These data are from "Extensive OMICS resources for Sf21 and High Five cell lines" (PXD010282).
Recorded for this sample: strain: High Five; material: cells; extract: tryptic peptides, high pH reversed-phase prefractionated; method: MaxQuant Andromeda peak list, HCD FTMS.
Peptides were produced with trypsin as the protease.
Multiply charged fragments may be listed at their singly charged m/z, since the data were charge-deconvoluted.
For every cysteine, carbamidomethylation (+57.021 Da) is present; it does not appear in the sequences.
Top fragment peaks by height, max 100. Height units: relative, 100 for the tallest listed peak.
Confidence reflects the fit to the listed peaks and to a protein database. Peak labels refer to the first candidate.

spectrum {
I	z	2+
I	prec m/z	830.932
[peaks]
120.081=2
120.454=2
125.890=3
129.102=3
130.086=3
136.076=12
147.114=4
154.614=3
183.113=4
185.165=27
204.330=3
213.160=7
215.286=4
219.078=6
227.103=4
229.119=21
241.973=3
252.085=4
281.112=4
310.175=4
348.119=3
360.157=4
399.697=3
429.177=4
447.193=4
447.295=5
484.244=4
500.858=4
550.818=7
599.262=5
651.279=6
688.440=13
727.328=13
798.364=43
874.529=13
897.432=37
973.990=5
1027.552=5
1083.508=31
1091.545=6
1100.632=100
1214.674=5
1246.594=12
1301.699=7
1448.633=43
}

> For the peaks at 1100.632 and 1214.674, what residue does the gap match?
The step is 114.042; asparagine (N) has residue mass 114.043 and matches it.

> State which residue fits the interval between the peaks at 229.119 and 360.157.
Taking the difference yields 131.038, in agreement with methionine (M), residue mass 131.040.

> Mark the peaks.
y1-H2O at 129.10, y1-NH3 at 130.09, y1 at 147.11, b2 at 229.12, b3 at 360.16, b4-H2O at 429.18, b4 at 447.19, y4 at 447.30, y10++ at 550.82, y6 at 688.44, y8 at 874.53, y10 at 1100.63, y11 at 1214.67, y12 at 1301.70

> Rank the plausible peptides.
1. LDMSNPESVLQATKK: 99%

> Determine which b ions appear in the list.
b2, b3 and b4.

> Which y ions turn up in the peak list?
y1, y4, y6, y8, y10, y11 and y12.

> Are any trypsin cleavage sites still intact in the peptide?
Cleavage did not occur after K14; the total is 1.

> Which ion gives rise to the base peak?
The signal at m/z 1100.632 corresponds to y10, namely the last 10 residues (PESVLQATKK), charge 1+.